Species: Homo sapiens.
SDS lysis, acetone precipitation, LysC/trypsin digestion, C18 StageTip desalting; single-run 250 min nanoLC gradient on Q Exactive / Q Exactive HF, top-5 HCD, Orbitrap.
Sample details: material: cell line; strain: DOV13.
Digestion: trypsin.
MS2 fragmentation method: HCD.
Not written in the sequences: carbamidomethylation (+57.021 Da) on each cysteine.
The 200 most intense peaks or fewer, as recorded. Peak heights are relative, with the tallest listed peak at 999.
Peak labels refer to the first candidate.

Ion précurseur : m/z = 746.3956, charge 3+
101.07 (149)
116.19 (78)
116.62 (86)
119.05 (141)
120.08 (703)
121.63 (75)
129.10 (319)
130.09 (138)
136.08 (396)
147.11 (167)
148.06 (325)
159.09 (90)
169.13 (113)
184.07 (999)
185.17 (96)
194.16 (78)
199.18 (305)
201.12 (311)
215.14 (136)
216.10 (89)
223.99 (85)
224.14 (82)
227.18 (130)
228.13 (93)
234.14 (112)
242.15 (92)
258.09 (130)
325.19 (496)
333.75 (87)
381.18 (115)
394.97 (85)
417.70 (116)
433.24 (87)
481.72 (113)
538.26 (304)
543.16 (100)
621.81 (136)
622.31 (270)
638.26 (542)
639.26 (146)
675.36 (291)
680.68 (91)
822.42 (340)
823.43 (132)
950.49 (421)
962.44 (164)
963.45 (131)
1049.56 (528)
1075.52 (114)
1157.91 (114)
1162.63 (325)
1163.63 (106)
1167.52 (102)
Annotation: 147.11 [y1]; 234.14 [y2]; 433.24 [y4]; 675.36 [y6]; 822.42 [y7]; 950.49 [y8]; 1049.56 [y9]; 1162.63 [y10]; 258.09 [b2]; 638.26 [b6]; 962.44 [b9]; 1075.52 [b10]; 129.10 [y1-H2O]; 130.09 [y1-NH3]; 325.19 [int. PVQ]; 381.18 [int. PDPA]; 101.07 [immonium Q]; 120.08 [immonium F]; 639.26 [b6 13C]; 823.43 [y7 13C]; 963.45 [b9 13C]; 1163.63 [y10 13C]
Best candidate: PCPDPAPVQLIVQFLEQASK
Confidence: near certain, 99%
Modified residues: only the fixed ones
Chemical formula: C101H161N25O30S
Calculated mass: 2236.1562 Da
From protein: Integrator complex subunit 8 (INTS8, Q75QN2)
Neutral mass: 2236.165 Da
Stretches of unproven order: P1-C2, P3-A6, P7-Q9, L15-E16, Q17-A18